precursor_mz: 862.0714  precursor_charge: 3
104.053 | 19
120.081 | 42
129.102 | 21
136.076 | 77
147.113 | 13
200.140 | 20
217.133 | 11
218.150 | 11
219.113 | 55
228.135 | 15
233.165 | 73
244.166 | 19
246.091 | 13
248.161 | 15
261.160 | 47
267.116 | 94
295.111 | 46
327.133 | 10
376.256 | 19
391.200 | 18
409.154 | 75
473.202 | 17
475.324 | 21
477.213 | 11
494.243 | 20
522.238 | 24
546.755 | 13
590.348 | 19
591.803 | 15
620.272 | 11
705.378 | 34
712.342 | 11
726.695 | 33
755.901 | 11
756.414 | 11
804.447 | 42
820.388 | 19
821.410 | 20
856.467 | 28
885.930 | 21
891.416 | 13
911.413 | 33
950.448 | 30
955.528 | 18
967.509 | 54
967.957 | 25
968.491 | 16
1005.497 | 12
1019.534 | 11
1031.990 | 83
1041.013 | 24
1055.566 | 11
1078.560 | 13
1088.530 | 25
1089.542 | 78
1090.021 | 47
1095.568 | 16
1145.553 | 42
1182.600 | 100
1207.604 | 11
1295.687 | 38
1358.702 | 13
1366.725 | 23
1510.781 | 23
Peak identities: 147.113 -> y1, 248.161 -> y2, 376.256 -> y3, 475.324 -> y4, 590.348 -> y5, 705.378 -> y6, 804.447 -> y7, 967.509 -> y8, 1095.568 -> y9, 1182.600 -> y10, 591.803 -> y10++, 1295.687 -> y11, 1366.725 -> y12, 1510.781 -> y14, 821.410 -> y15++, 885.930 -> y16++, 950.448 -> y17++, 1031.990 -> y18++, 1088.530 -> y19++, 1145.553 -> y20++, 295.111 -> b2, 409.154 -> b3, 522.238 -> b4, 129.102 -> y1-H2O, 267.116 -> a2, 494.243 -> a4, 200.140 -> internal NL-CO, 228.135 -> internal NL, 246.091 -> internal MN, 391.200 -> internal NLY, 104.053 -> immonium M, 136.076 -> immonium Y
Candidate: YMNLYEEMGSAISQYVDDVKTK
Assignment confidence: 0.99
Formula: C113H174N26O39S2 | Monoisotopic mass: 2583.1873 Da | Matched intensity: 59% | Bonds covered: 19 of 21 | Source protein: 3-methyl-2-oxobutanoate hydroxymethyltransferase (panB, F0RAC9) | Location: 242-263 | Species: Cellulophaga lytica | Precursor neutral mass: 2583.192 Da

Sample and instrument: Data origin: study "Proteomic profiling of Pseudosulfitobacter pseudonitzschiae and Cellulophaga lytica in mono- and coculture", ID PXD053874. Species listed for the study: Cellulophaga lytica and Pseudosulfitobacter pseudonitzschiae. Digestion: trypsin. Precursors were fragmented using HCD; instrument: Orbitrap Exploris 480.